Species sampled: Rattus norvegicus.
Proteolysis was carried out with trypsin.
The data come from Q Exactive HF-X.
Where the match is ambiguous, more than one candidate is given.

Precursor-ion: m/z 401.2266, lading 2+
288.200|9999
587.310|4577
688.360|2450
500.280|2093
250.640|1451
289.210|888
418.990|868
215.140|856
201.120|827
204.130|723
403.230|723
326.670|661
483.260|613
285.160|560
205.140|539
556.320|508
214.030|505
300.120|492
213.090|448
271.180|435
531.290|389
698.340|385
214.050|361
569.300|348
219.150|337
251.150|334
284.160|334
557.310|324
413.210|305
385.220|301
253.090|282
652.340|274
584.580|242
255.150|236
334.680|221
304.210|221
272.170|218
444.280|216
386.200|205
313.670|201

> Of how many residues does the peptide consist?
A total of 7 residues.

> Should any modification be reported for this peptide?
Modifications to report: none.

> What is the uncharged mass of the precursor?
Using (m/z − 1.00728) × 2, the mass is 800.439 Da.

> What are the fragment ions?
b2 215.140, y4 2+ 250.640, y2-NH3 271.180, b3-H2O 284.160, y5-H2O 2+ 285.160, y2 288.200, internal-SPD 300.120, y3-H2O 385.220, y3-NH3 386.200, y3 403.230, y4-NH3 483.260, y4 500.280, y5-H2O 569.300, y5 587.310, y6 688.360

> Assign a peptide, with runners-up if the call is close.
LTSPDLR [0.99]